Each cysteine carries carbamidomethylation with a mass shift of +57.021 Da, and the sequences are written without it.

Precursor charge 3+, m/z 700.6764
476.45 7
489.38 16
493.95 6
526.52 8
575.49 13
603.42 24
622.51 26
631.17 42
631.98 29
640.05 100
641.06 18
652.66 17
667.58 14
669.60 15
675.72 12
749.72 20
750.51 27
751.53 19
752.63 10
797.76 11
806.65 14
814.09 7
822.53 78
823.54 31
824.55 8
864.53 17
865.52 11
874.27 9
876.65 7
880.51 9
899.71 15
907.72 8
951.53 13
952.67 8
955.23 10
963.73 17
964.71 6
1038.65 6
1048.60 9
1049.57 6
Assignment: KPPDAELAPETSNFNWQR
Probability correct: 99%
Elemental formula: C93H138N26O30
Theoretical neutral mass: 2099.0072 Da
Mass error: +0.1 ppm
Share of listed intensity explained: 62%
Measured neutral mass: 2099.007 Da
Order not shown by the fragments: K1-A8, P9-E10
Ions assigned: 476.45 [y7²⁺]; 489.38 [y3]; 575.49 [b11²⁺]; 603.42 [y4]; 640.05 [y10²⁺]; 675.72 [y11²⁺ or b13²⁺]; 749.72 [b14²⁺]; 750.51 [y5]; 806.65 [b15²⁺]; 822.53 [b8]; 823.54 [b8 iso1]; 864.53 [y6]; 865.52 [y6 iso1]; 880.51 [y15-H2O²⁺]; 899.71 [b16²⁺]; 951.53 [y7]; 952.67 [y7 iso1]; 963.73 [b17²⁺]; 1048.60 [b10]; 1049.57 [b10 iso1]

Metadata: The biological source of the sample is Gallus gallus. Digestion was done with trypsin. The measurements were made on LTQ Orbitrap Velos. The fragment scans are low resolution (about ±0.5 m/z).